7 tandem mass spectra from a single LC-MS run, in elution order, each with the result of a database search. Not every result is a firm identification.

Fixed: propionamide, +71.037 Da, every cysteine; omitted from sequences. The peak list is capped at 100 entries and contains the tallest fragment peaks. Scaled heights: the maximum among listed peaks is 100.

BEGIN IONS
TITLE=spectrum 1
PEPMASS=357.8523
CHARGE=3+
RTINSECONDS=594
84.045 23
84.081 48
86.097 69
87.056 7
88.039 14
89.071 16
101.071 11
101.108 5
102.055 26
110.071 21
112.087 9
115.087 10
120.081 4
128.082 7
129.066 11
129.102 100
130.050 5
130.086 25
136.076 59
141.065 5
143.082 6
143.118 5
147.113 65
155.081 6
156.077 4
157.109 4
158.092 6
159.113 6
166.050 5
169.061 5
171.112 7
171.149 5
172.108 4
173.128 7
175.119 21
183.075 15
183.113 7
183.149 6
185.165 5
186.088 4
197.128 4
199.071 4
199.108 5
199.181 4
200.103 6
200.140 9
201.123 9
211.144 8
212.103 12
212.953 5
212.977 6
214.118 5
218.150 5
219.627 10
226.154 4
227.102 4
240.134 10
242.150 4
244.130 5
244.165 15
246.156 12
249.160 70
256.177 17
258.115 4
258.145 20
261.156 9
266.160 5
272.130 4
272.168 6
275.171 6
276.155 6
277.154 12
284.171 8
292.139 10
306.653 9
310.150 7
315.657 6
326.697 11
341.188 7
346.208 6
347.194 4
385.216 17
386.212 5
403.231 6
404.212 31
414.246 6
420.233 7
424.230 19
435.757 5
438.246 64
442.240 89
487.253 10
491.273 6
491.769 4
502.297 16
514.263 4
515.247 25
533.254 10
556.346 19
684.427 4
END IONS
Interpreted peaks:
- 84.045: Imm-E-18
- 84.081: Imm-K-17
- 101.108: Imm-K
- 102.055: Imm-E
- 112.087: Imm-R-17
- 120.081: b2-17^2
- 129.102: y1-18
- 130.086: y1-17
- 147.113: y1
- 256.177: b2
- 258.145: y2-18
- 276.155: y2
- 306.653: y6-18^2
- 315.657: y6^2
- 347.194: y3
- 385.216: b3
- 404.212: y4
- 414.246: a4
- 424.230: b4-18
- 442.240: b4
- 515.247: y5-18
- 533.254: y5
Hits: {"RVEGPEGAEK": "secure"}
Molecular formula: C44H74N14O17; Precursor error: -0.5 ppm; Explained intensity: 41%; Backbone bonds with an ion: 8 of 9; Stretches of unproven order: R1-V2
Probable co-eluting peptide: AQGEKPLAGAK (3+, m/z 357.20): b2 200.103, y2 218.150, y3 275.171, y4 346.208, b5 514.263, y6 556.346

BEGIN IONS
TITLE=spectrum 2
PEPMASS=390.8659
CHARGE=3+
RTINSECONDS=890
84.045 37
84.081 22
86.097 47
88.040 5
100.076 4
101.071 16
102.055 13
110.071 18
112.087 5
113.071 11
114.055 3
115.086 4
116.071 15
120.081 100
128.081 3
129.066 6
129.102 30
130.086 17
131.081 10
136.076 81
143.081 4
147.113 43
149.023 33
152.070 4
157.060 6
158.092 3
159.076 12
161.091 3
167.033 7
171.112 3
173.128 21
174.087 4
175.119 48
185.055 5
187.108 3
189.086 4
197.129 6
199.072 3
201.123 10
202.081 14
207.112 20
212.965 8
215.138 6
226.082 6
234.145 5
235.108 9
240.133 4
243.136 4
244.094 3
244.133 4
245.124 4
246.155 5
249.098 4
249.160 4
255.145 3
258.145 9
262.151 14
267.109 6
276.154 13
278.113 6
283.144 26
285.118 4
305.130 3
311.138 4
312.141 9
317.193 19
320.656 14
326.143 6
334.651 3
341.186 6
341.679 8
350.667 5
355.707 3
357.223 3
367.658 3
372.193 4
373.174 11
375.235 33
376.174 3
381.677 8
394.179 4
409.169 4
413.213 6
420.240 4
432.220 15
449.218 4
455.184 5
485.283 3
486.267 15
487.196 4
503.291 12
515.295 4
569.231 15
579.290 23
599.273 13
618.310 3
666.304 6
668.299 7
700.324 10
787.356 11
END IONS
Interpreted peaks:
- 84.045: Imm-E-18
- 86.097: Imm-L/I
- 101.071: Imm-Q
- 102.055: Imm-E
- 110.071: Imm-H
- 112.087: Imm-R-17
- 158.092: y1-17
- 161.091: a2
- 175.119: y1
- 189.086: b2
- 245.124: y2-17
- 262.151: y2
- 285.118: b5^2
- 326.143: b3
- 334.651: b6^2
- 357.223: y3-18
- 375.235: y3
- 455.184: b4
- 485.283: y4-18
- 486.267: y4-17
- 503.291: y4
- 569.231: b5
- 668.299: b6
Hits: {"STHENVQLSR": "secure"}
Molecular formula: C47H79N17O18; Precursor error: -2.6 ppm; Explained intensity: 27%; Backbone bonds with an ion: 8 of 9; Stretches of unproven order: S1-T2
Probable co-eluting peptide: FYASTGEHEK (3+, m/z 390.18): y1 147.113, y2 276.154, b2 311.138, y3 413.213, y5 599.273, y6 700.324, y7 787.356

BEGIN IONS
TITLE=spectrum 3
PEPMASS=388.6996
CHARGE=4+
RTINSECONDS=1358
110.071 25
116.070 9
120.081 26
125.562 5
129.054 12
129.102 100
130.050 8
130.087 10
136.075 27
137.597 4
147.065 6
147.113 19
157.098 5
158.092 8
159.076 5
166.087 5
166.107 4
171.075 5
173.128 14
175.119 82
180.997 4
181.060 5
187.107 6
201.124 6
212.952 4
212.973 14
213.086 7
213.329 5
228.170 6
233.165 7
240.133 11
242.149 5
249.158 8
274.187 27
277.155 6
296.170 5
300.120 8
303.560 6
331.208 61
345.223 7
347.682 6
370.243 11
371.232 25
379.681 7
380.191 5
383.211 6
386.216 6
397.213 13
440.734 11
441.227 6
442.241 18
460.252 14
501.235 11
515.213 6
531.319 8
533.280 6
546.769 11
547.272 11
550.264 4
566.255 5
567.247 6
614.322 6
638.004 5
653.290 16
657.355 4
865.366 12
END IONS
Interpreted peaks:
- 110.071: Imm-H
- 137.597: y2^2
- 158.092: y1-17
- 166.107: y3^2
- 175.119: y1
- 228.170: b2
- 274.187: y2
- 300.120: int(SPD)
- 331.208: y3
- 380.191: int(ELH)
- 397.213: b7^2
- 440.734: b8^2
- 442.241: y4-18
- 460.252: y4
- 546.769: b10^2
- 547.272: b10^2 M+1
Hits: {"VKGEELHSPDEGVR": "secure"}
Molecular formula: C65H106N20O24; Precursor error: +0.3 ppm; Explained intensity: 37%; Backbone bonds with an ion: 7 of 13; Stretches of unproven order: V1-K2, G3-H7, P9-D10

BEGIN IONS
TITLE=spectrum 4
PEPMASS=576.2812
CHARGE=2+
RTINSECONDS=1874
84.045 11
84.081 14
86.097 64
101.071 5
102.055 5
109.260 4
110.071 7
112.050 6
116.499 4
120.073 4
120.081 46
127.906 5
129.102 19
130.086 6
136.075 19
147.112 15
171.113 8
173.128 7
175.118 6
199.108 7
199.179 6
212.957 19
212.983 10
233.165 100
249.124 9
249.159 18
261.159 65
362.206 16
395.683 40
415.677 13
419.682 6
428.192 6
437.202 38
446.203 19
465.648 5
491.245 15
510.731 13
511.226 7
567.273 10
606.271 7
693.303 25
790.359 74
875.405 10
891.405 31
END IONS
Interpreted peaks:
- 84.045: Imm-E-18
- 84.081: Imm-K-17
- 86.097: Imm-L/I
- 101.071: Imm-Q
- 102.055: Imm-E
- 120.081: Imm-F
- 129.102: y1-18
- 130.086: y1-17
- 147.112: y1
- 171.113: int(TP-28)
- 199.108: int(TP)
- 233.165: a2
- 249.124: int(FT)
- 261.159: b2
- 362.206: b3
- 395.683: y7^2
- 437.202: y8-18^2
- 446.203: y8^2
- 491.245: y4
- 510.731: y9-18^2
- 511.226: y9-17^2
- 567.273: precursor-18^2
- 606.271: y5
- 693.303: y6
- 790.359: y7
- 891.405: y8
Hits: {"LFTPSDSQEK": "secure"}
Molecular formula: C50H78N12O19; Precursor error: -2.4 ppm; Explained intensity: 81%; Backbone bonds with an ion: 6 of 9; Stretches of unproven order: L1-F2, S7-E9

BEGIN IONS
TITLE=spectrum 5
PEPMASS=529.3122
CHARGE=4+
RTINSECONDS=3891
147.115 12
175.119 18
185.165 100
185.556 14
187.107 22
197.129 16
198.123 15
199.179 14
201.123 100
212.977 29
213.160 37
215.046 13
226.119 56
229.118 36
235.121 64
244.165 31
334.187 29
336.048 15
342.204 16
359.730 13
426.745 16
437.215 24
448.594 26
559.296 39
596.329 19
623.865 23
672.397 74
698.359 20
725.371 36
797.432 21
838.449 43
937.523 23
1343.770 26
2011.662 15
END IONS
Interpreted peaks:
- 175.119: y1
- 185.165: a2
- 197.129: int(VP)
- 198.123: int(PQ-28)
- 213.160: b2
- 226.119: int(PQ)
- 235.121: int(PH)
- 334.187: int(PHV)
- 342.204: int(VLE)
- 448.594: y12^3
- 559.296: int(PQPHV)
- 596.329: y5
- 623.865: y11^2
- 672.397: y12^2
- 725.371: y6
- 838.449: y7
- 937.523: y8
- 1343.770: y12
Hits: {"LVPQPHVPPVIVLENHGLR": "probable"}
Molecular formula: C98H160N28O24; Precursor error: +1.7 ppm; Explained intensity: 62%; Backbone bonds with an ion: 8 of 18; Stretches of unproven order: L1-V2, P3-V7, P9-I11, N15-L18

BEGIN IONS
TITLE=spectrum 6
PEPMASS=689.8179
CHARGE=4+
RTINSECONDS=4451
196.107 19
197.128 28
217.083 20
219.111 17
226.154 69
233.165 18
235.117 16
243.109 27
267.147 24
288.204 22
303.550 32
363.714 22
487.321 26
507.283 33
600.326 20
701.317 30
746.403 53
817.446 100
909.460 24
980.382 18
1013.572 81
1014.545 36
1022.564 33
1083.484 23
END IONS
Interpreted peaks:
- 197.128: int(PV)
- 487.321: y5
- 507.283: y11^2
- 701.317: b6
- 746.403: y8
- 817.446: y9
- 1013.572: y11
Hits: {"MTEEPLMCAYCVTEPVAGSDVAGIK": "uncertain"}

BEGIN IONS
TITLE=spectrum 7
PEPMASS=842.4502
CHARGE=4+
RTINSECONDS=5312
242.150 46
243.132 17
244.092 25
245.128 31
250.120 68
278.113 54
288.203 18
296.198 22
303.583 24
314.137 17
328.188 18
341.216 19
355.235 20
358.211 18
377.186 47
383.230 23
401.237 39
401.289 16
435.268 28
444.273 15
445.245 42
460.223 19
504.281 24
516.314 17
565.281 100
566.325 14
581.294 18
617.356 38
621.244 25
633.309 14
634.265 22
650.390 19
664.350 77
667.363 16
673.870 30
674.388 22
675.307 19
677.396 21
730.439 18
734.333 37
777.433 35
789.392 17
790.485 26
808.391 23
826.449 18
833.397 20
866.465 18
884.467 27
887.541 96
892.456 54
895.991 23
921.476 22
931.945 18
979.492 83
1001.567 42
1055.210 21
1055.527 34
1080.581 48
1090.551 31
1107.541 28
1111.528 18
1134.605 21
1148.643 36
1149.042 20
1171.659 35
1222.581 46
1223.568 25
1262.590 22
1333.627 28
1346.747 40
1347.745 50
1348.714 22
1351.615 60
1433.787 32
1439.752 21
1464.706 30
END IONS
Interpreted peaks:
- 296.198: b3-18
- 341.216: int(VLQ)
- 355.235: int(LQL)
- 383.230: b4-18
- 401.237: b4
- 565.281: y5
- 566.325: int(PVLQQ)
- 581.294: int(PGLSEP)
- 650.390: b7-18
- 664.350: y6
- 777.433: y7
- 789.392: y14^2
- 866.465: b9-18
- 884.467: b9
- 892.456: y8
- 979.492: y9
- 1080.581: b11
- 1107.541: y10
- 1222.581: y11
- 1333.627: y12-18
- 1351.615: y12
- 1464.706: y13
Hits: {"LSLSPGLSEPVLQQVLQLLEDQSDIVSTTEK": "probable"}
Molecular formula: C147H248N36O53; Precursor error: -3.0 ppm; Explained intensity: 35%; Backbone bonds with an ion: 13 of 30; Stretches of unproven order: L1-S4, P5-E9, P10-V11, L12-Q17, S27-K31

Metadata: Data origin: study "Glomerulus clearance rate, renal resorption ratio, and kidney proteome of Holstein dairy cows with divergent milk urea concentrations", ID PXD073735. Biological source: Bos taurus. Digestion of the proteins employed trypsin. Data acquired on Q Exactive HF.